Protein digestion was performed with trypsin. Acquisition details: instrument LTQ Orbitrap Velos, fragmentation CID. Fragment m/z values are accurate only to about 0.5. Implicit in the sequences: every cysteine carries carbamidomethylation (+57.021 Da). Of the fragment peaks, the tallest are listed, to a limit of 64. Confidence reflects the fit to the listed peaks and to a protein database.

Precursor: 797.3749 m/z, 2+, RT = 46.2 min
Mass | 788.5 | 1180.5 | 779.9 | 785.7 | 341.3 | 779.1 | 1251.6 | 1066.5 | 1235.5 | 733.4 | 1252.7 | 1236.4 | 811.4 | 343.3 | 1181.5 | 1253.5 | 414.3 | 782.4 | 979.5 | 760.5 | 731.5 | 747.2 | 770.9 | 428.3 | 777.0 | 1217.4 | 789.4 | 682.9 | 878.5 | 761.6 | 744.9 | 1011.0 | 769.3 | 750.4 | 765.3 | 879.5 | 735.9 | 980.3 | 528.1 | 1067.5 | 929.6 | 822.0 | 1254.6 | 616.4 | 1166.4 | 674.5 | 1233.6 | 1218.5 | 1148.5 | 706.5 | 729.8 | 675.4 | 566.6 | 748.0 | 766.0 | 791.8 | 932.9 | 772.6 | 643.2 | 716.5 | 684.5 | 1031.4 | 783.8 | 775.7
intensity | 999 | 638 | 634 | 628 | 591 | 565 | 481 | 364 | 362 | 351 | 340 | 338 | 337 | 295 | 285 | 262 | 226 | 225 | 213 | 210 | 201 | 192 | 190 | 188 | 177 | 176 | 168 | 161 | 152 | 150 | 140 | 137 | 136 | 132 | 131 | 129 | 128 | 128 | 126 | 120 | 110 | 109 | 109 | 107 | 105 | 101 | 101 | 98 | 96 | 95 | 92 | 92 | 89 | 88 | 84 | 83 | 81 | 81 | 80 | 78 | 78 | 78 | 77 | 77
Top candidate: NDLANSTM(+15.99)TTTSPPK [99%]
Calculated monoisotopic mass: 1592.7352 Da
Precursor mass error: +0.0 ppm
Intensity explained: 48%
Backbone bonds with an ion: 9 of 14
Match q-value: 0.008
Fragment assignments: [(341.3, "y3+"), (428.3, "y4+"), (731.5, "y7+"), (878.5, "y8+"), (979.5, "y9+"), (1066.5, "y10+"), (1180.5, "y11+"), (1251.6, "y12+"), (682.9, "y13++"), (343.3, "b3+"), (414.3, "b4+"), (716.5, "b7+"), (1166.4, "b11+"), (1233.6, "y12-H2O+"), (1148.5, "b11-H2O+"), (1235.5, "b12-H2O+"), (788.5, "precursor-H2O++"), (980.3, "y9+ isotope"), (1067.5, "y10+ isotope"), (1181.5, "y11+ isotope"), (1236.4, "b12-H2O+ isotope"), (1252.7, "y12+ isotope")]